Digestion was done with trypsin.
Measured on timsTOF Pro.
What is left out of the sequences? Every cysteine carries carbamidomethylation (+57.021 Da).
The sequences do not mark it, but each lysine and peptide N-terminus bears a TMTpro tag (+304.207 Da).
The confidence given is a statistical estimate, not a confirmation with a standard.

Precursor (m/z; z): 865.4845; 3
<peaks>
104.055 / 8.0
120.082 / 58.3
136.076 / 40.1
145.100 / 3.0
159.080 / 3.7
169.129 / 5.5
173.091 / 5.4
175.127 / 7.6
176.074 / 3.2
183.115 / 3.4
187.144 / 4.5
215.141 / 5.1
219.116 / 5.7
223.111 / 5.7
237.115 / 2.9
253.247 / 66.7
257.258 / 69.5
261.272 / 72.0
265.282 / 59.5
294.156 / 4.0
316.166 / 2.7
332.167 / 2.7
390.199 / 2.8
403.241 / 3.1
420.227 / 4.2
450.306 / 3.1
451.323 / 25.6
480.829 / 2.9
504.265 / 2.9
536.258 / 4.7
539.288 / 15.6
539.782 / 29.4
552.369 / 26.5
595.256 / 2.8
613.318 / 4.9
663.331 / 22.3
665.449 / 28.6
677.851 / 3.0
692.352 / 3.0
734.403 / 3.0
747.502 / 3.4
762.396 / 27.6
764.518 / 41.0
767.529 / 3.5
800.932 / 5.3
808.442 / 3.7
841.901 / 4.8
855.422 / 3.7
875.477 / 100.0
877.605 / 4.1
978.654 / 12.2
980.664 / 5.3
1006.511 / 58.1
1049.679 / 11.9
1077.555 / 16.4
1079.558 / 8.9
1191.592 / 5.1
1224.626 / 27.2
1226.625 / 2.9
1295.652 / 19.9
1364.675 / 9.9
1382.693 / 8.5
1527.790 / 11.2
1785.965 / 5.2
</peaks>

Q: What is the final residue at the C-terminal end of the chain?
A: K, that is, lysine.

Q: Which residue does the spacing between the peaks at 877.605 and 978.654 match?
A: It works out to 101.049, which fits threonine (T) (residue mass 101.048).

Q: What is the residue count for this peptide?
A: It contains 18 residues.

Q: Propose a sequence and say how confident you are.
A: DNEVLMAFASYATIVLTK
Estimated confidence: 99%
Could also be: -

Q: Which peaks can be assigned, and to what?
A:
451.323	y1
552.369	y2
665.449	y3
764.518	y4
877.605	y5
978.654	y6
1049.679	y7
663.331	b3
762.396	b4
875.477	b5
1006.511	b6
1077.555	b7
1224.626	b8
1295.652	b9
1382.693	b10
747.502	y4-NH3
480.829	y6-H2O++
1364.675	b10-H2O
734.403	a4
173.091	internal AT
187.144	internal TI-CO
215.141	internal TI
316.166	internal LMA
104.055	imm. M
120.082	imm. F
136.076	imm. Y